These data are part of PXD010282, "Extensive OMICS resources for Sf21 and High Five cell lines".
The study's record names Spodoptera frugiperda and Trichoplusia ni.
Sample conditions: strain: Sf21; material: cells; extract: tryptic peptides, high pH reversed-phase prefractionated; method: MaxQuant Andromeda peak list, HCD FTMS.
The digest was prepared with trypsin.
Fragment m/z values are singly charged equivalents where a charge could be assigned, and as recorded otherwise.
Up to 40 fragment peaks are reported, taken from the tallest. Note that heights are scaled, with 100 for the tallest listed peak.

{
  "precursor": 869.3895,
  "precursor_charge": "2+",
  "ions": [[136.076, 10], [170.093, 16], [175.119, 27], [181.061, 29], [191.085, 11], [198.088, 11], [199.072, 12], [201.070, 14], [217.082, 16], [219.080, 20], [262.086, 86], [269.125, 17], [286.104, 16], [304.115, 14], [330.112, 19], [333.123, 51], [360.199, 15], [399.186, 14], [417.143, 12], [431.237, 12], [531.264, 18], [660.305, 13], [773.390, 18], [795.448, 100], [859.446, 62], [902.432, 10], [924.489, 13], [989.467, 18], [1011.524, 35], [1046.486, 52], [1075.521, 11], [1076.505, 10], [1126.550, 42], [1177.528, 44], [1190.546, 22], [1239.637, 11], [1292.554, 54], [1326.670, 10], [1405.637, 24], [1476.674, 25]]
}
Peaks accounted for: 175.119 y1, 191.085 a2, 201.070 b2-H2O, 219.080 b2, 286.104 internal SES-H2O, 304.115 internal SES, 330.112 b3-H2O, 360.199 y4, 417.143 b4-H2O, 431.237 y5, 795.448 y9-CH4SO, 859.446 y9, 924.489 y10-CH4SO, 1011.524 y11-CH4SO, 1075.521 y11, 1126.550 y12-CH4SO, 1190.546 y12, 1239.637 y13-CH4SO, 1326.670 y14-CH4SO
Match: MSESLDSEPAM(ox)LAGGAR [0.90]
Mods: oxidation on M11
Formula: C69H116N20O28S2
Theoretical neutral mass: 1736.7709 Da
Precursor mass error: -3.7 ppm
Cleavages seen: 7 of 16
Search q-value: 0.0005